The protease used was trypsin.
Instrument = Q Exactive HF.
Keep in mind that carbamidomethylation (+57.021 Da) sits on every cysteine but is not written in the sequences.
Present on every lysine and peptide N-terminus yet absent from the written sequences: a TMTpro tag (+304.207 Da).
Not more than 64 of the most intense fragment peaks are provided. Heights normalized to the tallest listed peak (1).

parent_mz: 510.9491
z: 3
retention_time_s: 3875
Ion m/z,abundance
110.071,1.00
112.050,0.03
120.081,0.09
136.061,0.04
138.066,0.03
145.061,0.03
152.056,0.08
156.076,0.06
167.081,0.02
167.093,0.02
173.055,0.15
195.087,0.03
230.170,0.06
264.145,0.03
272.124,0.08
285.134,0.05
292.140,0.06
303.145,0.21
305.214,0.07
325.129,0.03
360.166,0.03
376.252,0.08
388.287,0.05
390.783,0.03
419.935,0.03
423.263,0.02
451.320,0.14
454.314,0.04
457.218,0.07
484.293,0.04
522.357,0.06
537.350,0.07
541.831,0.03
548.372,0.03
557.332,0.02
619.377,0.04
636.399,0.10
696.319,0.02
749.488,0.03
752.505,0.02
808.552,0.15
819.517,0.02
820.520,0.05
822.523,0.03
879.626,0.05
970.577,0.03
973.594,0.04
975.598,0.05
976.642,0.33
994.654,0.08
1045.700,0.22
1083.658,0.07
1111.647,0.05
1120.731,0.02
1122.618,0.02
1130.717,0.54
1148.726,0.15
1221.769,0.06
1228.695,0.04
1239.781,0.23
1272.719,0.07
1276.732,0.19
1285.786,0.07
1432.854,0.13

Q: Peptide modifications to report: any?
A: Yes, the peptide is modified: phosphorylation on S4.

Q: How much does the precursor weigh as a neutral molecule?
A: 1529.825 Da, i.e. (m/z − 1.00728) × 3.

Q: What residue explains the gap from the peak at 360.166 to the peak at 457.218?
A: Spacing 97.052 -> proline (P), residue mass 97.053.

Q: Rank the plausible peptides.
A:
* AKVS[Phospho]PGHF (prob. 0.99)

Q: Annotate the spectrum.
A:
110.071,imm(H)
1130.717,b6-H3PO4
976.642,b4-H3PO4
303.145,y2
808.552,b2
120.081,imm(F)
376.252,b1
457.218,y4
537.350,b5-H3PO4^2
305.214,tag ion
292.140,int PGH
285.134,y2-H2O
879.626,a3
1228.695,b6
454.314,b3^2
360.166,y3
195.087,int GH
167.093,int GH-CO

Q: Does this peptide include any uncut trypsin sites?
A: 1 in total, after K2.

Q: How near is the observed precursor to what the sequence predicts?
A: The theoretical value, m/z 510.9490, yields a relative error of +0.1 ppm.

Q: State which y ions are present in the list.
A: y2, y3 and y4.